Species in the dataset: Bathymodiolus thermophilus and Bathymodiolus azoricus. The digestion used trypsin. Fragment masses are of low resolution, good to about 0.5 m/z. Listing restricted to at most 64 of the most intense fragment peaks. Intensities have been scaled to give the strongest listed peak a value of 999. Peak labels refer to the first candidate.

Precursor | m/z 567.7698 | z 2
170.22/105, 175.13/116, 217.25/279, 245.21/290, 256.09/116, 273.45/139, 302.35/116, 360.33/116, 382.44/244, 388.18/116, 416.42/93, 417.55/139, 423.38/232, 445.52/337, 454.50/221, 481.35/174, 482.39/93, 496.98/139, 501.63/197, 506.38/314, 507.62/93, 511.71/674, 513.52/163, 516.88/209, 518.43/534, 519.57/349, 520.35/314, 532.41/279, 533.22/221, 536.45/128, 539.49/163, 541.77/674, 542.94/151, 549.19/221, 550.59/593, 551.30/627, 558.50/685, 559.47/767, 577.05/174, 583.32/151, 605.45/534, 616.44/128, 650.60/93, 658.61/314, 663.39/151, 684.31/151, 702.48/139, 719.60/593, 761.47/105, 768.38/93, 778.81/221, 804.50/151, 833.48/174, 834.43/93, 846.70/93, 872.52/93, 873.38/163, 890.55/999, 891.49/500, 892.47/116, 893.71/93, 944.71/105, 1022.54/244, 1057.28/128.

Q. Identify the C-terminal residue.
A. R (arginine).

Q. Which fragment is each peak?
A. y9 at 890.55; y10++ at 511.71; y7 at 719.60; y5 at 518.43; y6 at 605.45; y9 iso1 at 891.49; b2 at 245.21; a2 at 217.25; y8 at 833.48; y8++ at 417.55; y7-NH3 at 702.48; y1 at 175.13; b3 at 302.35; y3 at 360.33; b4 at 416.42; y8 iso1 at 834.43; b9-NH3 or y9-H2O at 872.52

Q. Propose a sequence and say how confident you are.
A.
- LMGNNSTGNAR | 99%

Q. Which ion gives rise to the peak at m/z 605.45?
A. m/z 605.45 is y6: the last 6 residues (STGNAR), charge 1+.

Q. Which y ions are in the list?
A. y1, y3, y5, y6, y7, y8, y9 and y10.